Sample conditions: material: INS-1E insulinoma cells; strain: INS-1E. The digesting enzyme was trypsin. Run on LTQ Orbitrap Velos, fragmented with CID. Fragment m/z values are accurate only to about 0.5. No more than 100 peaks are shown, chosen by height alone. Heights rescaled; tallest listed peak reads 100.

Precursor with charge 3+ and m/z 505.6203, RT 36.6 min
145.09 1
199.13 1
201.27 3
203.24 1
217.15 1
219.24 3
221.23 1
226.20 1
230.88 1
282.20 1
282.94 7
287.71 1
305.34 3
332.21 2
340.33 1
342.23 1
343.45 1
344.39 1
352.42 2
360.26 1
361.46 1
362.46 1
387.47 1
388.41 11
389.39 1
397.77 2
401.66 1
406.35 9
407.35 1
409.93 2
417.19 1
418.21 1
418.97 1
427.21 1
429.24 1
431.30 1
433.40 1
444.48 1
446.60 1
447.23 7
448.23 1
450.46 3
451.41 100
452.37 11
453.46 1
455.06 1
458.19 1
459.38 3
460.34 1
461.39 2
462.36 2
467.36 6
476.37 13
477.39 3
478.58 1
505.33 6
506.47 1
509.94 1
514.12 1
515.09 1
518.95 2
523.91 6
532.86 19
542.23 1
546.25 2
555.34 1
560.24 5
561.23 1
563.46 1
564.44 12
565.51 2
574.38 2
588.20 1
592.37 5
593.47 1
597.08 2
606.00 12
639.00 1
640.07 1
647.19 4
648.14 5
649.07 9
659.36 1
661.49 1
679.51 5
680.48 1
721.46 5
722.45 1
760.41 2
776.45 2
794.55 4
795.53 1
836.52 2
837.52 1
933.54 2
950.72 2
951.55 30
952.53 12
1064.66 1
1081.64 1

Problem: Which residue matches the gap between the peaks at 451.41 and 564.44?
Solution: The gap amounts to 113.03; the matching residue is leucine or isoleucine (L/I) at residue mass 113.08.

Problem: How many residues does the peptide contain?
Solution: 8 residues in total.

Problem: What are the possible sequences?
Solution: [iTRAQ8plex]-TVSEDDLK[iTRAQ8plex] (very high)

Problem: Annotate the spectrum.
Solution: 451.41 y1, 951.55 b6, 532.86 b7^2, 476.37 b6^2, 564.44 y2, 952.53 b6 13C, 452.37 y1 13C, 406.35 b1, 282.94 y2^2, 467.36 b6-H2O^2, 523.91 b7-H2O^2, 721.46 b4, 592.37 b3, 679.51 y3, 794.55 y4, 565.51 y2 13C, 680.48 y3 13C, 722.45 b4 13C, 593.47 b3 13C, 407.35 b1 13C, 795.53 y4 13C

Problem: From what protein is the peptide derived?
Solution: Myosin light chain kinase, smooth muscle (Mylk, D3ZFU9, Rattus norvegicus), residues 905 to 912.

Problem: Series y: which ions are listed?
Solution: y1, y2, y3 and y4.

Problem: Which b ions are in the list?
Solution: b1, b3, b4, b6 and b7.

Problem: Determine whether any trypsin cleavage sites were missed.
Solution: None present.